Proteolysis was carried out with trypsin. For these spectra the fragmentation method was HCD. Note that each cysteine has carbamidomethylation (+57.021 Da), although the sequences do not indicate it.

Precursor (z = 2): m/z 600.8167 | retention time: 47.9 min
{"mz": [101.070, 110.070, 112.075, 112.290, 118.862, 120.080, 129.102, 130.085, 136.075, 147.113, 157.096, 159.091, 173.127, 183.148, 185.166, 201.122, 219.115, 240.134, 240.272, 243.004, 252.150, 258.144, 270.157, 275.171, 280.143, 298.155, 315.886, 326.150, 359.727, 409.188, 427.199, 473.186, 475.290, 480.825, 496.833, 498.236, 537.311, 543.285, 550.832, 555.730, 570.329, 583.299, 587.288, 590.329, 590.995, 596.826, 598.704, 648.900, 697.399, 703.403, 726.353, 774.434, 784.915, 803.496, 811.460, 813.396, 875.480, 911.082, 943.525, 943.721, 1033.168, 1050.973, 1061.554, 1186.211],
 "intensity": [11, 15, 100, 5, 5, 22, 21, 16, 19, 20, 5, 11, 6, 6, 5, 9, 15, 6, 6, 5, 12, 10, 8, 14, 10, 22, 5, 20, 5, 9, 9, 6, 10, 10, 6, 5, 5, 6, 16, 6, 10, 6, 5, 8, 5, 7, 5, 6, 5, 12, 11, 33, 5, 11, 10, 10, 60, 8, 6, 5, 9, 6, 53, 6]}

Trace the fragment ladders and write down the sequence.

Precursor neutral mass is 1199.619 Da (m/z 600.8167, charge state 2+).

Starting from water plus a proton (19.018), the y series reads from the C-terminus:
y1 147.113: +128.095 = K
y2 275.171: +128.058 = Q
y4 475.290: +200.119 = a mass that would fit L/I + S, or T + V
y6 703.403: +228.113 = a mass that would fit D + L/I, or E + V, or M + P
y7 774.434: +71.031 = A
y8 875.480: +101.046 = T
y9 1061.554: +186.074 = W
From the last y ion to the whole peptide (MH+): 139.07 = P with the terminal +42.01

b series from the N-terminal end, starting value H+ (1.007):
b(n) 326.150: +325.143 = a gap (residues unknown)
b(n) 427.199: +101.049 = T
b(n) 498.236: +71.037 = A
b(n) 726.353: +228.117 = a mass that would fit D + L/I, or E + V

Reading, N- to C-terminus: (+42.01)-PWTA[228.117 Da][200.119 Da]QK (unresolved stretches are given as masses).

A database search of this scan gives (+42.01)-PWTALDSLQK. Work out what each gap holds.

Gap 228.117 -> LD (228.111)
Gap 200.119 -> SL (200.116)
The whole peptide comes to 1199.619 Da, against 1199.619 measured.

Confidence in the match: confident
Matched peaks: 147.113 is y1 | 275.171 is y2 | 475.290 is y4 | 703.403 is y6 | 774.434 is y7 | 875.480 is y8 | 1061.554 is y9 | 326.150 is b2 | 427.199 is b3 | 498.236 is b4 | 726.353 is b6 | 129.102 is y1-H2O | 130.085 is y1-NH3 | 258.144 is y2-NH3 | 409.188 is b3-H2O | 112.075 is a1 | 298.155 is a2 | 173.127 is int SL-CO | 201.122 is int SL | 101.070 is Imm-Q | 159.091 is Imm-W